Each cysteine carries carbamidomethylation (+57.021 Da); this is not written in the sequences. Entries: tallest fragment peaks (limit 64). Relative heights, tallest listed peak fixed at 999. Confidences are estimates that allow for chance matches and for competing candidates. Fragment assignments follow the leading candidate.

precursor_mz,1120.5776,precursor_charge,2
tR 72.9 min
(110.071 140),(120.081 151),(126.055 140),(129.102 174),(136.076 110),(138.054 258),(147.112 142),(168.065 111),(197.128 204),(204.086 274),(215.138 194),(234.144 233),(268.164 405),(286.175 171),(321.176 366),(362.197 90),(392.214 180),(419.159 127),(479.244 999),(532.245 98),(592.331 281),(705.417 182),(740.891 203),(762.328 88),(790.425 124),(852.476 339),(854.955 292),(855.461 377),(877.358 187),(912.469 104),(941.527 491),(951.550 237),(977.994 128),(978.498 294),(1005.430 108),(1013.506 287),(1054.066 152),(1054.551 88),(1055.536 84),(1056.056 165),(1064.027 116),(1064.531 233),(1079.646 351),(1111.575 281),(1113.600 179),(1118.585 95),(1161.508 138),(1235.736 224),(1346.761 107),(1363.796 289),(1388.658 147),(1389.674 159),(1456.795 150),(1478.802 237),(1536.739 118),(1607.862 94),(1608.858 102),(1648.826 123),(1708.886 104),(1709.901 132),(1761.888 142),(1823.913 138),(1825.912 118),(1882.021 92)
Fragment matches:
147.112 → y1
234.144 → y2
321.176 → y3
392.214 → y4
479.244 → y5
592.331 → y6
705.417 → y7
852.476 → y8
951.550 → y9
1079.646 → y10
1235.736 → y12
1363.796 → y13
1478.802 → y14
1607.862 → y15
1708.886 → y16
854.955 → y16^2
1823.913 → y17
912.469 → y17^2
977.994 → y18^2
1013.506 → y19^2
1064.027 → y20^2
215.138 → b2
286.175 → b3
532.245 → b5
762.328 → b7
877.358 → b8
1005.430 → b9
1161.508 → b11
1388.658 → b13
1648.826 → b15
1761.888 → b16
129.102 → y1-H2O
1346.761 → y13-NH3
1055.536 → y20-NH3^2
197.128 → b2-H2O
268.164 → b3-H2O
1111.575 → p-H2O^2
419.159 → TAMD internal
120.081 → imm F
855.461 → y16^2 iso1
978.498 → y18^2 iso1
1064.531 → y20^2 iso1
1608.858 → y15 iso1
1709.901 → y16 iso1
Suggested sequence: ITAMDTEDQGVKVFLISASSK (confidence 99%)
Calculated monoisotopic mass: 2239.1406 Da; Intensity explained: 74%; From protein: Ran-binding protein 3 (RANBP3, Q9H6Z4); Location: 475-495

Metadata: Species of origin: Homo sapiens. Recorded for this sample: extract: whole proteome; method: triplex SILAC (light/medium/heavy), basic reversed-phase fractionation, Q Exactive; silac mix: light lenalidomide 1 uM, medium lenalidomide 10 uM, heavy DMSO; fraction: 15. The digesting enzyme was trypsin. Fragmentation method: HCD.